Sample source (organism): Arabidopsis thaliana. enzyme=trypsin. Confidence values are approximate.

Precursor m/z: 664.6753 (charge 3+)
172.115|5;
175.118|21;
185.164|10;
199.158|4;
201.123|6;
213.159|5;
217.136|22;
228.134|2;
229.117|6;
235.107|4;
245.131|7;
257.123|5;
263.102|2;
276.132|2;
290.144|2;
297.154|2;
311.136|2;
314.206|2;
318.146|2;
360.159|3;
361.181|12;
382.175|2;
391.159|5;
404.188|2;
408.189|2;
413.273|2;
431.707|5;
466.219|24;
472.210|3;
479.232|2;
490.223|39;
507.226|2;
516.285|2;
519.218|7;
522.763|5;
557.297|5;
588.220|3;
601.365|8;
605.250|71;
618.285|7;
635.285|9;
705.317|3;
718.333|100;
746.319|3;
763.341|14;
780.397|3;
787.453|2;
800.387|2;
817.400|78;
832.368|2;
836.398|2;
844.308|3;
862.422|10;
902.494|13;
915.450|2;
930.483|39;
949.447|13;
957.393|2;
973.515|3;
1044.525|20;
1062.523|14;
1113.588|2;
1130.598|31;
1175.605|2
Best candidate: MIDFQQVSLLVLDEADR - secure
Molecular formula: C87H142N22O29S; Monoisotopic mass: 1991.0034 Da; Mass error: +0.3 ppm; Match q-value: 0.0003; Measured neutral mass: 1991.004 Da; Residues whose order the peaks leave open: M1-I2
Annotated peaks:
- y6, 718.333
- y7, 817.400
- y5, 605.250
- y8, 930.483
- y4, 490.223
- y10, 1130.598
- a2, 217.136
- y1, 175.118
- b9, 1062.523
- b6, 763.341
- b8, 949.447
- y3, 361.181
- int LV-CO, 185.164
- b5, 635.285
- b2, 245.131
- int DFQQ, 519.218
- int ID, 229.117
- int SL, 201.123
- int LV, 213.159
- int DFQ, 391.159
- int QQ, 257.123
- int DF-CO, 235.107
- b3, 360.159
- b6-NH3, 746.319
- y4-H2O, 472.210
- y5-NH3, 588.220
- int SLL, 314.206
- b4, 507.226
- b10, 1175.605
- int QV, 228.134
- int FQQ, 404.188
- y2, 290.144
- int VSLL, 413.273
- a4, 479.232
- int FQ, 276.132
- int DF, 263.102